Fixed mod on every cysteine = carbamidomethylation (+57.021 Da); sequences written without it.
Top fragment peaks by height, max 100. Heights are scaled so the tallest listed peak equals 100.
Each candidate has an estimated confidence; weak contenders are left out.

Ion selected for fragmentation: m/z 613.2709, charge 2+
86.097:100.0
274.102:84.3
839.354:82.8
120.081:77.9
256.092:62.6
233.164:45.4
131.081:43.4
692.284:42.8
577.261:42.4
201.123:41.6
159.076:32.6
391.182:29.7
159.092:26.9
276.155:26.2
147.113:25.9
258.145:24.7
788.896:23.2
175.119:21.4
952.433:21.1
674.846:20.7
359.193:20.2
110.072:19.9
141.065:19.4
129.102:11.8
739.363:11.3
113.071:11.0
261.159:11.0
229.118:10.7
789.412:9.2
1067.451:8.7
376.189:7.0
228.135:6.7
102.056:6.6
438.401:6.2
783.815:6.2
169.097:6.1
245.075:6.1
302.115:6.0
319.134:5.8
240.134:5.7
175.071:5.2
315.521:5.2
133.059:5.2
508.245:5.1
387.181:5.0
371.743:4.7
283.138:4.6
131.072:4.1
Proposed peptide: ASDLFDWDEK
Estimated probability: 99%
Also possible: none
Modified residues: none; Molecular formula: C55H76N12O20; Theoretical neutral mass: 1224.5299 Da; Precursor mass error: -2.1 ppm; Bond coverage: 8 of 9; Organism: Toxoplasma gondii; Measured neutral mass: 1224.527 Da; Residues the ladder does not order: A1-S2
Peak annotations:
ion	m/z
imm L/I	86.097
b(3)	274.102
y(6)	839.354
imm F	120.081
b(3)-H2O	256.092
int LF-CO	233.164
a(2)	131.081
y(5)	692.284
y(4)	577.261
int DL-CO	201.123
b(2)	159.076
y(3)	391.182
imm W	159.092
y(2)	276.155
y(1)	147.113
y(2)-H2O	258.145
y(7)	952.433
a(4)	359.193
b(2)-H2O	141.065
y(1)-H2O	129.102
int LF	261.159
int DL	229.118
y(8)	1067.451
imm E	102.056
int DE	245.075
b(4)	387.181

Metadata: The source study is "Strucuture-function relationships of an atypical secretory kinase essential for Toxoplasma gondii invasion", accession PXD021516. The sample originates from Toxoplasma gondii GT1. Cleaved with trypsin. MS used: Q Exactive Plus.